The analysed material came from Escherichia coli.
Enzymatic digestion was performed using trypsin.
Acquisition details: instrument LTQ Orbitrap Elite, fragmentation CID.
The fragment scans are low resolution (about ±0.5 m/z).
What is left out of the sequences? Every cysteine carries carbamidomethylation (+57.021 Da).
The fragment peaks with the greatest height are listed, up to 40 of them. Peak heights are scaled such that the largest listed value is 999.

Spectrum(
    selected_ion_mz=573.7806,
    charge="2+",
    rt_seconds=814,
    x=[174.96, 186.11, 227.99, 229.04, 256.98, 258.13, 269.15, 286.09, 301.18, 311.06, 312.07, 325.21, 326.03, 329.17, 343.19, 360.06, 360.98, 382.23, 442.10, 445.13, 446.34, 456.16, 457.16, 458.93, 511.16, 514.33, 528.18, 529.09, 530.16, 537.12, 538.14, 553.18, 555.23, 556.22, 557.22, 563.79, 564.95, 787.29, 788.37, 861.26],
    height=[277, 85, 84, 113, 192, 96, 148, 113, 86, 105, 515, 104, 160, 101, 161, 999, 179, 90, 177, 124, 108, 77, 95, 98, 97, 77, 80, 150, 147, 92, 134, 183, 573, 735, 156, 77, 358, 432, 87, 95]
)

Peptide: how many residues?
Number of residues: 10.

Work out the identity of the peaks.
174.96 is y1; 360.06 is y3; 861.26 is y8; 286.09 is b2; 343.19 is b3; 456.16 is b4; 787.29 is b7; 457.16 is y4-H2O; 269.15 is b2-NH3; 325.21 is b3-H2O; 326.03 is b3-NH3; 553.18 is b5-H2O; 564.95 is p-H2O(2+); 360.98 is y3+i; 788.37 is b7+i

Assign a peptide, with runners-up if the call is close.
ERGLDTDANR
How sure: 95%

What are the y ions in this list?
y1, y3 and y8.

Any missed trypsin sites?
Uncut after R2; total 1.

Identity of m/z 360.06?
That peak, m/z 360.06, is y3: the last 3 residues (ANR), charge 1+.